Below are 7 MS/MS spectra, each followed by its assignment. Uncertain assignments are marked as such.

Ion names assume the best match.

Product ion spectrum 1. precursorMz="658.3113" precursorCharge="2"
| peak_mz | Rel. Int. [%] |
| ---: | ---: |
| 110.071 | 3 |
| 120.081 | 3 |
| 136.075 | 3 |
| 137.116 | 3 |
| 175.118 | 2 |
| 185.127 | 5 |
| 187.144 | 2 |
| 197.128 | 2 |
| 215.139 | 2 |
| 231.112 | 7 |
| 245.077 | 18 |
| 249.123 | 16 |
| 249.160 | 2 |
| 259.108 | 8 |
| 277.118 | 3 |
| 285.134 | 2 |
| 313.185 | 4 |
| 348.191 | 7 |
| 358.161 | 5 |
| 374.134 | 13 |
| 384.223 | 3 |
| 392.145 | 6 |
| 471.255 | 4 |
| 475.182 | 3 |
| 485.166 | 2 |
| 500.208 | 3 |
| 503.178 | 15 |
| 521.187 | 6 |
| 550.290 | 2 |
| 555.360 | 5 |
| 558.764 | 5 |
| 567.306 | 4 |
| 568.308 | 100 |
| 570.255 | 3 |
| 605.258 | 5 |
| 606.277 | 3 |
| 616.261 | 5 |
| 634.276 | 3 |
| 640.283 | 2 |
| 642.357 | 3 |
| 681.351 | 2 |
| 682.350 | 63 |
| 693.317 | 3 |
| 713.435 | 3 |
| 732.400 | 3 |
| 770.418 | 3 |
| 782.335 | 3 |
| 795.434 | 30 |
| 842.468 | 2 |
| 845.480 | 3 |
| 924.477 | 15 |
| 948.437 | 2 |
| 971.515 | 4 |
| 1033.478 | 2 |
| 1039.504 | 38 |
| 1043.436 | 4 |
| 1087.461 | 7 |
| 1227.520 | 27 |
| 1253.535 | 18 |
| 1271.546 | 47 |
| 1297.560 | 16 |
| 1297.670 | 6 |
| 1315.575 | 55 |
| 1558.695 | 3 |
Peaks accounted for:
  120.081 imm F
  185.127 y1
  245.077 internal-DE
  249.123 a2
  259.108 b2-H2O
  277.118 b2
  313.185 y2
  358.161 internal-DEL
  374.134 b3-H2O
  384.223 y3
  392.145 b3
  471.255 y4
  503.178 b4-H2O
  521.187 b4
  568.308 y5
  606.277 a5
  616.261 b5-H2O
  634.276 b5
  682.350 y6
  795.434 y7
  924.477 y8
  1039.504 y9
Top hit: EFDELNPSAQR[Label:13C(6)15N(4)]
Estimated confidence: 99%
Precursor neutral mass: 1314.608 Da

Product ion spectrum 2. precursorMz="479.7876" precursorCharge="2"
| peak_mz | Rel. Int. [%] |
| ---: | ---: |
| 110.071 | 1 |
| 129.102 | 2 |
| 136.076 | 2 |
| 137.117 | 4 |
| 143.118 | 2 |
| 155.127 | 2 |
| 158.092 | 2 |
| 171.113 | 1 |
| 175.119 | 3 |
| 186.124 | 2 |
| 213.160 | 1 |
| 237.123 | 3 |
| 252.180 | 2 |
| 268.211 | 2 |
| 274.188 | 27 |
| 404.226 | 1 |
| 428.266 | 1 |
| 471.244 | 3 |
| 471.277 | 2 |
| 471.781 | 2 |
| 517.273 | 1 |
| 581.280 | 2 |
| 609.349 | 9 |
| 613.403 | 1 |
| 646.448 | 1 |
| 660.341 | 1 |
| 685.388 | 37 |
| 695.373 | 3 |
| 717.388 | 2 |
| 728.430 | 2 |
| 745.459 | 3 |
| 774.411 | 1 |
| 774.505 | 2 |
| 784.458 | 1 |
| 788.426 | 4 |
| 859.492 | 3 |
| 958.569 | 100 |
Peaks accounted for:
  136.076 imm Y
  137.117 y1-H2O
  155.127 y1
  186.124 a2
  252.180 y2
  471.277 parent-NH3++
  471.781 parent-NH3++ isotope
  609.349 y5
  728.430 y6-NH3
  745.459 y6
  958.569 parent
Top hit: VNK[Label:13C(6)15N(2)]PPYPK[Label:13C(6)15N(2)]
Estimated confidence: 85%
Precursor neutral mass: 957.561 Da

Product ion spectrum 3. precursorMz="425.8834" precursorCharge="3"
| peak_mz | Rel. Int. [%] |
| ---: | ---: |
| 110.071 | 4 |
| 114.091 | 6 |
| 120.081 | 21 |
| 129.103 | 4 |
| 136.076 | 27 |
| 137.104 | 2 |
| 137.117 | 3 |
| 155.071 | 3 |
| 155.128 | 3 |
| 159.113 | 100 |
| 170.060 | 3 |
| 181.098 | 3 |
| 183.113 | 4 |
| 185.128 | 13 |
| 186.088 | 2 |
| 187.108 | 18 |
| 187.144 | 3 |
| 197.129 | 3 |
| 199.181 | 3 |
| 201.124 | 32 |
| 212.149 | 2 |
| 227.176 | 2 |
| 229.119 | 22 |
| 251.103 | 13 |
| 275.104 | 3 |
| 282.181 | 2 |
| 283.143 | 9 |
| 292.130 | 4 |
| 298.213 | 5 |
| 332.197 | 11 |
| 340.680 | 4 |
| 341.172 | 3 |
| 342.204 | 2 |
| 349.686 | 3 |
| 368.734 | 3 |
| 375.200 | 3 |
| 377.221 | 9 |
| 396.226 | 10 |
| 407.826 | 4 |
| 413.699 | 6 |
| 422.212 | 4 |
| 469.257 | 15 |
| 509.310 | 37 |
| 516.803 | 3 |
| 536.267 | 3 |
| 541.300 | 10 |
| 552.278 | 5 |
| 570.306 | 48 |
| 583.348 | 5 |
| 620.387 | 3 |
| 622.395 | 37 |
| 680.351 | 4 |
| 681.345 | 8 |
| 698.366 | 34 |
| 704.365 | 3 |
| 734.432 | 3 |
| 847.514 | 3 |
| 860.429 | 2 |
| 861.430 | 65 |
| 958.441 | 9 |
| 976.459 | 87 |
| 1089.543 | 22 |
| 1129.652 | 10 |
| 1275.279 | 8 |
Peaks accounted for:
  110.071 imm H
  120.081 imm F
  136.076 imm Y
  159.113 a2
  185.128 y1
  187.108 b2
  201.124 internal-ID-CO
  229.119 internal-ID
  282.181 b3-H2O
  292.130 internal-YQ
  332.197 y2
  340.680 y5-H2O++
  341.172 y5-NH3++
  349.686 y5++
  422.212 y6-H2O++
  469.257 y3
  536.267 y8-H2O++
  570.306 y4
  680.351 y5-H2O
  681.345 y5-NH3
  698.366 y5
  861.430 y6
  958.441 y7-H2O
  976.459 y7
  1089.543 y8
Top hit: SVIDYQTHFR[Label:13C(6)15N(4)]
Estimated confidence: 99%
Precursor neutral mass: 1274.628 Da

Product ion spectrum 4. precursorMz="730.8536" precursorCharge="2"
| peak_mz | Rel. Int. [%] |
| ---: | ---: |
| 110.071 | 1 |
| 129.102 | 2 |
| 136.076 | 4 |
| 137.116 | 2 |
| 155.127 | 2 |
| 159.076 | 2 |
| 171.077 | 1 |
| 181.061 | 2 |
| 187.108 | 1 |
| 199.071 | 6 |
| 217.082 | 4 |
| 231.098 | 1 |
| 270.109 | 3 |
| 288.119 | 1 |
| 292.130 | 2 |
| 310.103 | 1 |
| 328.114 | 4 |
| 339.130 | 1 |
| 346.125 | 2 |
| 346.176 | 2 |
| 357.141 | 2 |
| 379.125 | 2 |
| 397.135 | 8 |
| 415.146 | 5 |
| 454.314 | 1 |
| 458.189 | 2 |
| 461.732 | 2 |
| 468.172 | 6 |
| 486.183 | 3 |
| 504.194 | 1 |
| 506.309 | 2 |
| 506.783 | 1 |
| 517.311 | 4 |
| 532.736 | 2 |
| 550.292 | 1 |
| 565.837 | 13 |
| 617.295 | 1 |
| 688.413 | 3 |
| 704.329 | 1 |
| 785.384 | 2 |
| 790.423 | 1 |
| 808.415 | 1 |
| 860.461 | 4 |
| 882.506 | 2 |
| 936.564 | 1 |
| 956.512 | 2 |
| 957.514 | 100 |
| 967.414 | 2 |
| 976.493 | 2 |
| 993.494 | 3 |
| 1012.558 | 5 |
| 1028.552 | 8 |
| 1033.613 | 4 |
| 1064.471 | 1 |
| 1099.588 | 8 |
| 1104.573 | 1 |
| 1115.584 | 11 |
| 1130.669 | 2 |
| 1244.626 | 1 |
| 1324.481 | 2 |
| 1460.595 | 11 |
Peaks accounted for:
  137.116 y1-H2O
  155.127 y1
  159.076 internal-SA
  187.108 internal-SV
  199.071 b2-H2O
  217.082 b2
  270.109 internal-PGD
  288.119 internal-ESA
  328.114 b3-H2O
  346.125 b3
  415.146 b4-H2O
  454.314 y4
  486.183 b5-H2O
  504.194 b5
  617.295 internal-PGDFSL
  688.413 y6
  860.461 y8
  957.514 y9
  1028.552 y10
  1115.584 y11
  1244.626 y12
Top hit: ESESAPGDFSLSVK[Label:13C(6)15N(2)]
Estimated confidence: 99%
Precursor neutral mass: 1459.693 Da

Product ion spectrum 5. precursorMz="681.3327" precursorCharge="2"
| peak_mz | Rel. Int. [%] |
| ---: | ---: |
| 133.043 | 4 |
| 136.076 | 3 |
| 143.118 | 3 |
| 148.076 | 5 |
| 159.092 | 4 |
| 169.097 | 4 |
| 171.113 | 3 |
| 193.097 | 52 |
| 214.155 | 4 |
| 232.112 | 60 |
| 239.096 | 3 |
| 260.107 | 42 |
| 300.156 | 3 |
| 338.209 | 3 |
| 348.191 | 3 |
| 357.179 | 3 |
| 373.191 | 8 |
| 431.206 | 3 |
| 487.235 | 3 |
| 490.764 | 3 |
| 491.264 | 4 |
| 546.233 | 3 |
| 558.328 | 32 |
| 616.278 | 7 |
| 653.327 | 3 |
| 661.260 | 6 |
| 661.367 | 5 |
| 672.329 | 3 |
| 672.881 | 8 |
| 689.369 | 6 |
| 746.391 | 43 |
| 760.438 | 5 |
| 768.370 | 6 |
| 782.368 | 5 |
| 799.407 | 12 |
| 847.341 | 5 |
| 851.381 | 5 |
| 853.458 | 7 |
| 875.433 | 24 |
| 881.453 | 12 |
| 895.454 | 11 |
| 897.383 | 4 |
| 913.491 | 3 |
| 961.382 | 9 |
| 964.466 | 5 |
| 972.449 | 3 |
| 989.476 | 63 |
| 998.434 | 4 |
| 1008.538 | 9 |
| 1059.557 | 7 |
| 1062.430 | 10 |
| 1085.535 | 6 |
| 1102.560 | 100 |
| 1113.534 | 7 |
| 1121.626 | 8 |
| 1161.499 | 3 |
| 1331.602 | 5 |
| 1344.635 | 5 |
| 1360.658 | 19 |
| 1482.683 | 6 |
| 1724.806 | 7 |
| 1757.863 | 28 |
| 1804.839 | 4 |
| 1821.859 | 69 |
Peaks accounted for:
  133.043 a1
  136.076 imm Y
  232.112 a2
  260.107 b2
  348.191 y2
  357.179 internal-LNE
  373.191 b3
  487.235 b4
  558.328 y4
  616.278 b5
  672.329 parent-H2O++
  689.369 y5
  746.391 y6
  875.433 y7
  972.449 y8-NH3
  989.476 y8
  1085.535 y9-NH3
  1102.560 y9
Top hit: C[Carbamidomethyl]VLNEGMPIYR[Label:13C(6)15N(4)]
Estimated confidence: 99%
Precursor neutral mass: 1360.651 Da

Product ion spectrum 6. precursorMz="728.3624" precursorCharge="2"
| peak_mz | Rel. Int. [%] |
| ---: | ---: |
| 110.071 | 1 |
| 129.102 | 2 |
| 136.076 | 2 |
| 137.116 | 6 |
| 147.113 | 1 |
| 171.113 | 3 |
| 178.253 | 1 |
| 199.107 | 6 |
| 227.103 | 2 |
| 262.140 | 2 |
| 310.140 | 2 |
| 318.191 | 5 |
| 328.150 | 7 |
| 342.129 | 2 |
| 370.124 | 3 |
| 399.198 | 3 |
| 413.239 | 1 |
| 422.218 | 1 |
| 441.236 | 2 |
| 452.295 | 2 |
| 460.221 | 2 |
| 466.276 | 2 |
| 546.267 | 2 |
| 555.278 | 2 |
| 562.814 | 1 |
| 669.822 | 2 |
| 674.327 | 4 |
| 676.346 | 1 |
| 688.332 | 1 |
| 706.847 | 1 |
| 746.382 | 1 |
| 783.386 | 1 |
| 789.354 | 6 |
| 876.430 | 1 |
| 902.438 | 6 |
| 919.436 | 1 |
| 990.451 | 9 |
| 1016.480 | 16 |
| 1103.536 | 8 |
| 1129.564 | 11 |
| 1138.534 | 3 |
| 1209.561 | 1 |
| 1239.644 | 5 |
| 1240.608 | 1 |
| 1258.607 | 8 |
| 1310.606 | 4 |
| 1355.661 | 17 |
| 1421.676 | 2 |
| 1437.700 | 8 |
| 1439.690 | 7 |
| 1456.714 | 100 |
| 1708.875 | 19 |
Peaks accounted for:
  136.076 imm Y
  137.116 y1-H2O
  318.191 y2
  466.276 b4
  746.382 y6
  990.451 y8
  1103.536 y9
  1138.534 b10
  1239.644 y10
Top hit: TDK[Label:13C(6)15N(2)]LDEALEDYK[Label:13C(6)15N(2)]
Estimated confidence: 80%
Precursor neutral mass: 1454.710 Da

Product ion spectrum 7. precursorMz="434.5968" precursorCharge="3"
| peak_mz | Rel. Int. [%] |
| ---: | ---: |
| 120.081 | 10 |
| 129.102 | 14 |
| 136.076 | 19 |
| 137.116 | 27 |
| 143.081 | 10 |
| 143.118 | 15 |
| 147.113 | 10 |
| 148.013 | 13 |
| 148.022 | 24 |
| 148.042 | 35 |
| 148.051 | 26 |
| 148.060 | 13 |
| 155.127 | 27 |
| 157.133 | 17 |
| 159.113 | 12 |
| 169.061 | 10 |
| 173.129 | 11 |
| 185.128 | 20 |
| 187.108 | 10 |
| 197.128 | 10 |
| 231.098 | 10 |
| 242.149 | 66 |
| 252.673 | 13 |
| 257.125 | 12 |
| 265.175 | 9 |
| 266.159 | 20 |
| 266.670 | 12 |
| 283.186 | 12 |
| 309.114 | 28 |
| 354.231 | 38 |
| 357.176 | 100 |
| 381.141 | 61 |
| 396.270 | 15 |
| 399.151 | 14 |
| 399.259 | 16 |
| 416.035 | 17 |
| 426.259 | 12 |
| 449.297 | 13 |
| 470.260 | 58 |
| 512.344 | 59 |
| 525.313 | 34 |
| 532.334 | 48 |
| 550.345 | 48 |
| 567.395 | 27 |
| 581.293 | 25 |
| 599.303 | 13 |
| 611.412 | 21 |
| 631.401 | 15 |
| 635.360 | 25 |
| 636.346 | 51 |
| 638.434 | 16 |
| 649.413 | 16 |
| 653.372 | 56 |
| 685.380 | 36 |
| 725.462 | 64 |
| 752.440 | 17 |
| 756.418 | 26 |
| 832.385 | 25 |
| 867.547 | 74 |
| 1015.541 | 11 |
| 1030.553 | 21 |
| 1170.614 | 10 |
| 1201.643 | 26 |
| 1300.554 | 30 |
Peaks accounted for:
  137.116 y1-H2O
  155.127 y1
  265.175 y2-H2O
  266.159 y2-NH3
  266.670 b5-H2O++
  283.186 y2
  357.176 internal-VQE
  396.270 y3
  449.297 b4
  470.260 internal-VQEL
  525.313 y4
  532.334 b5-H2O
  550.345 b5
  631.401 b6-H2O
  635.360 y5-H2O
  636.346 y5-NH3
  649.413 b6
  653.372 y5
  752.440 y6
Top hit: K[Label:13C(6)15N(2)]LQATVQELQK[Label:13C(6)15N(2)]
Estimated confidence: 99%
Precursor neutral mass: 1300.769 Da

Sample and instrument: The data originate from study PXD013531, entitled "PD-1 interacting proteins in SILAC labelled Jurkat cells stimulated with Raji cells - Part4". Organism(s): Homo sapiens. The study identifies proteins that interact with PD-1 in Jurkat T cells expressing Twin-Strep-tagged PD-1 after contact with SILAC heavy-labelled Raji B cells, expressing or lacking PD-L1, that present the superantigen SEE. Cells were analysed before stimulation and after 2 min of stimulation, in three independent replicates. The protease here was trypsin. Acquisition was done on Orbitrap Fusion Lumos. Fragments with a clear isotope pattern were recalculated as singly charged ions.